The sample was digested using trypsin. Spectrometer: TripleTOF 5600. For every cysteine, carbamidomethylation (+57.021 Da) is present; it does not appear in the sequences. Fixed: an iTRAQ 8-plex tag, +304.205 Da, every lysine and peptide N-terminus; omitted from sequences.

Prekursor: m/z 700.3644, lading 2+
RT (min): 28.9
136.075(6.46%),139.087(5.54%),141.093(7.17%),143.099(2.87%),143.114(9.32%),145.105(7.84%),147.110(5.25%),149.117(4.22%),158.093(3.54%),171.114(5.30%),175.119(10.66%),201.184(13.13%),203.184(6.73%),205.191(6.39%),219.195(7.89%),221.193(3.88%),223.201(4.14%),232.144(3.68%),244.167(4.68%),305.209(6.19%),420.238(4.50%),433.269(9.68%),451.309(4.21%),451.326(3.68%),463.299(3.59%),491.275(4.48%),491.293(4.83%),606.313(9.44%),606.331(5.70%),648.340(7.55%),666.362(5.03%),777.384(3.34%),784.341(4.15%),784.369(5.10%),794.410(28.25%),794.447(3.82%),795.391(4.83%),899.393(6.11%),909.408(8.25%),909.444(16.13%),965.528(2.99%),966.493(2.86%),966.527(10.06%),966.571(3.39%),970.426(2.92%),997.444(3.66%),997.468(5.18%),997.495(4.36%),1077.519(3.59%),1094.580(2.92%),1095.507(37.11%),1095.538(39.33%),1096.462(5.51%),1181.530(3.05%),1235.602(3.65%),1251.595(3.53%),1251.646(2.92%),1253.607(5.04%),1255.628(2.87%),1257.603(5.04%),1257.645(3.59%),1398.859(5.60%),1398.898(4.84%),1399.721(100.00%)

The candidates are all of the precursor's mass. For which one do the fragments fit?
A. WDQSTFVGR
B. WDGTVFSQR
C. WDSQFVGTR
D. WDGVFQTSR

A - WDQSTFVGR. A count of matched b and y ions gives 7 for A, 5 for B, 5 for C and 5 for D.

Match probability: 0.99
Peak annotations:
1399.721 → p
794.410 → y7
909.444 → y8
175.119 → y1
606.313 → b2
648.340 → y6-H2O
666.362 → y6
491.293 → b1
232.144 → y2
463.299 → a1
158.093 → y1-NH3
777.384 → y7-NH3